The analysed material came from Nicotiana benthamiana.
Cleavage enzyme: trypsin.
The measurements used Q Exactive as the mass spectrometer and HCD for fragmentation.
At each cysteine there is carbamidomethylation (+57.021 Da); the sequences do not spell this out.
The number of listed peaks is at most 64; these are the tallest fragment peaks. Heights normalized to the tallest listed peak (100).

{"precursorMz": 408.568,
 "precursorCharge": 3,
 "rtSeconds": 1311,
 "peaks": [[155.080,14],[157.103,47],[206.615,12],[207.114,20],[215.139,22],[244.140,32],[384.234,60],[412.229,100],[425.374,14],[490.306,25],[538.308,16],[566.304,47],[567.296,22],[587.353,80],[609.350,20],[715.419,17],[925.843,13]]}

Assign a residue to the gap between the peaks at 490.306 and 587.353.
A gap of 97.047 fits proline (P), residue mass 97.053.

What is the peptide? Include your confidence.
RSPAPGAPPFVK (prob. 99%)

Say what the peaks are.
internal-PG	155.08
b2	244.14
a4	384.23
b4	412.23
y4	490.31
a6	538.31
b6	566.30
internal-PGAPPF	567.30
y5	587.35
y7	715.42

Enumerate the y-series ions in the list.
y4, y5 and y7.

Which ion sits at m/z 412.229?
Peak at m/z 412.229, assigned b4: the first 4 residues (RSPA), charge 1+.

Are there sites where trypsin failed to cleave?
1 (after R1).

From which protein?
Biotin carboxyl carrier protein of acetyl-CoA carboxylase (LOC104225091, A0A1U7WLL8, Nicotiana sylvestris), residues 203 to 214 (not unique: other genes encoding it, 3).